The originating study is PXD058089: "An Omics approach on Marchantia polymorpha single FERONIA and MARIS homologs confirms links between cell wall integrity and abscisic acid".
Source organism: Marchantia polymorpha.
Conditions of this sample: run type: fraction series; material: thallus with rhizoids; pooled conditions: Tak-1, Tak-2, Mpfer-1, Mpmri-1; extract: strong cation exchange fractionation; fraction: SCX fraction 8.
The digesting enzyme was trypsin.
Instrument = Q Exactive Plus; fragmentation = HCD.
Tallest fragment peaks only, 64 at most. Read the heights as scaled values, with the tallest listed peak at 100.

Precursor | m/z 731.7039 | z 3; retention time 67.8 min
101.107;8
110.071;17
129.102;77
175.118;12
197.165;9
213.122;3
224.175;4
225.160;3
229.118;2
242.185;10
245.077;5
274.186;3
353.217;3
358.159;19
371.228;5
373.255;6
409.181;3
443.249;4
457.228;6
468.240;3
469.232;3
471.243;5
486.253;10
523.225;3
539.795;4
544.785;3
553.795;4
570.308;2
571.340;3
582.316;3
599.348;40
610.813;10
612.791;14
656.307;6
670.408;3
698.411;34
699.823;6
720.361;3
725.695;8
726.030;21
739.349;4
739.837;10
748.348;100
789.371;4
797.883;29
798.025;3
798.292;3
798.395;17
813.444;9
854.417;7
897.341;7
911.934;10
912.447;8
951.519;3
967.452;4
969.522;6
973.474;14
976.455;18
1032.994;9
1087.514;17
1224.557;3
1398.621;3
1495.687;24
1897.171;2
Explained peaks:
- 175.12: y1 +R
- 274.19: y2 +V
- 373.26: y3 +V
- 813.44: y7
- 973.47: y8 +C[Carbamidomethyl]
- 1087.51: y9 +N
- 1224.56: y10 +H
- 612.79: y10 2+
- 656.31: y11 2+ +S
- 1398.62: y12 +S
- 699.82: y12 2+
- 854.42: y15 2+ +IVP
- 911.93: y16 2+ +D
- 976.46: y17 2+ +E
- 1032.99: y18 2+ +L
- 242.19: b2 +KL
- 371.23: b3 +E
- 486.25: b4 +D
- 599.35: b5 +I
- 698.41: b6 +V
- 969.52: b9 +PSS
- 553.80: b10 2+ +H
- 610.81: b11 2+ +N
- 1495.69: b13 +C[Carbamidomethyl]D
- 748.35: b13 2+
- 797.88: b14 2+ +V
- 967.45: y17-H2O 2+
- 224.18: b2-H2O
- 225.16: b2-NH3
- 353.22: b3-H2O
- 468.24: b4-H2O
- 469.23: b4-NH3
- 582.32: b5-NH3
- 951.52: b9-H2O
- 544.79: b10-H2O 2+
- 739.35: b13-H2O 2+
- 739.84: b13-NH3 2+
- 789.37: b14-NH3 2+
- 101.11: a1
- 571.34: a5
- 670.41: a6
- 725.70: precursor-H2O 3+
- 726.03: precursor-NH3 3+
- 229.12: DI internal
- 245.08: ED internal
- 358.16: LED internal
- 409.18: PSSH internal
- 457.23: EDIV internal
- 471.24: LEDI internal
- 523.23: PSSHN internal
- 110.07: immonium H
Best candidate: KLEDIVPSSHNC[Carbamidomethyl]DVPEVVR
Assignment confidence: 99%
PTMs: carbamidomethylation on C12
Chemical formula: C93H153N27O32S
Mass error: +0.1 ppm
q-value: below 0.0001
Neutral mass: 2192.090 Da
Stretches of unproven order: P15-E16